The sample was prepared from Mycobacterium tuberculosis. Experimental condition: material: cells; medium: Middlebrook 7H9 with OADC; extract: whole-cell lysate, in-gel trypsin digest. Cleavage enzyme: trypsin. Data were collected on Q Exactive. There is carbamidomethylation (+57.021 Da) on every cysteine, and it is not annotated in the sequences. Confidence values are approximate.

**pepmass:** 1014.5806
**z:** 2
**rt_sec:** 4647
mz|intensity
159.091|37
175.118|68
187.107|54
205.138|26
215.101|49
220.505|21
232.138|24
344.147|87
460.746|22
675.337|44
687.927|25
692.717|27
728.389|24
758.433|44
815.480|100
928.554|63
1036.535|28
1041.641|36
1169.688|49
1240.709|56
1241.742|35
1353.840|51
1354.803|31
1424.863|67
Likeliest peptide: DVELFALAQLIGAAGTLVAR [0.90]
Modifications: none | Error: +2.5 ppm | Matched intensity: 63% | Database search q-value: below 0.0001 | Residues whose order the peaks leave open: D1-V2, L4-F5, L7-A8, G12-A19
Identified fragments:
y_1	175.118
a_2	187.107
b_2	215.101
b_3	344.147
b_6	675.337
y_9	815.480
y_10	928.554
y_11	1041.641
y_12	1169.688
y_14	1353.840
y_15	1424.863